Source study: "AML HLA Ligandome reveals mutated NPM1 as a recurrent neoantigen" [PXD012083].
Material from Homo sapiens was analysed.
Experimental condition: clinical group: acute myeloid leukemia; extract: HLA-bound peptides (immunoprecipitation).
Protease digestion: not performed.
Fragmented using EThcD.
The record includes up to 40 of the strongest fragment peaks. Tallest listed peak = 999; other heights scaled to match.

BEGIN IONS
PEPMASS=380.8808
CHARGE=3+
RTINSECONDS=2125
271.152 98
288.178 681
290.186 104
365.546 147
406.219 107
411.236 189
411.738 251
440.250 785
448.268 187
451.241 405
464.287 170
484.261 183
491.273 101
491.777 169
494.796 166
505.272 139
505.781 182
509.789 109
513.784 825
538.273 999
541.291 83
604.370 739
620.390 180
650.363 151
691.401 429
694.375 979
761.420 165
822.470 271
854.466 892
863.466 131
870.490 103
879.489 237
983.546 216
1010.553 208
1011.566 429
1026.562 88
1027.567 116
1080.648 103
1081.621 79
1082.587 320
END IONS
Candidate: NRYSRKGFL (very high, 99%)
PTMs: none
Mass error: +0.5 ppm
Annotation: 271.152 b2+, 288.178 c2+, 406.219 a3+, 411.738 c6++, 440.250 c7++, 448.268 z4+, 451.241 c3+, 464.287 y4+, 505.272 b8++, 513.784 c8++, 538.273 c4+, 604.370 z5+, 620.390 y5+, 691.401 z6+, 694.375 c5+, 822.470 c6+, 854.466 z7+, 870.490 y7+, 879.489 c7+, 1026.562 c8+